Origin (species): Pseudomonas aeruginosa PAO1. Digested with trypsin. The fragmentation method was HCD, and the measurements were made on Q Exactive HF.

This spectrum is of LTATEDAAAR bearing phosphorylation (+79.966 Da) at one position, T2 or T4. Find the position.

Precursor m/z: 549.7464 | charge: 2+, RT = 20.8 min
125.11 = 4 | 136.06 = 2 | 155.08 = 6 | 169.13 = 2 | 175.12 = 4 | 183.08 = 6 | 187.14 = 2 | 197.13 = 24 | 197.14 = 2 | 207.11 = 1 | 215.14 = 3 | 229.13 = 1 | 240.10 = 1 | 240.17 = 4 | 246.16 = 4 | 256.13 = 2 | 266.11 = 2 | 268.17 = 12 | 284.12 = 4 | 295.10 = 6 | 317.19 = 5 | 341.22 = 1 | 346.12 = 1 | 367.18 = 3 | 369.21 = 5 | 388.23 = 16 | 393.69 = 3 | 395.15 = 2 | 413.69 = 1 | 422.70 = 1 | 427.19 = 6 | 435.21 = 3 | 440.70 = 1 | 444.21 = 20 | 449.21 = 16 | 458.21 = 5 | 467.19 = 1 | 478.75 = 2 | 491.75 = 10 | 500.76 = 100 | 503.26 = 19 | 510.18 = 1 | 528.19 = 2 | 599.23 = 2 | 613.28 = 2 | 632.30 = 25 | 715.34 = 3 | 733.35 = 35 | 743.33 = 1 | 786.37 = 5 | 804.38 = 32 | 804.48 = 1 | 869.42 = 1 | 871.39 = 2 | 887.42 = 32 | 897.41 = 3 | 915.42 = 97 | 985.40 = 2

Site assignment: T2 (LT[Phospho]ATEDAAAR). Ion(s) b2 at 295.10, y7 at 733.35 and y8 at 804.38: match for T2, no match for T4.

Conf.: confident, 99%
Fragment ions: [(500.76, "prec-H3PO4 2+"), (733.35, "y7"), (804.38, "y8"), (887.42, "y9-H3PO4"), (632.30, "y6"), (197.13, "b2-H3PO4"), (444.21, "y9-H3PO4 2+"), (503.26, "y5"), (388.23, "y4"), (268.17, "b3-H3PO4"), (295.10, "b2"), (786.37, "y8-H2O"), (369.21, "b4-H3PO4"), (317.19, "y3"), (246.16, "y2"), (175.12, "y1"), (715.34, "y7-H2O"), (367.18, "y7 2+"), (393.69, "y8-H2O 2+"), (613.28, "b6-H3PO4"), (985.40, "y9"), (467.19, "b4"), (229.13, "y2-NH3"), (346.12, "internal TED")]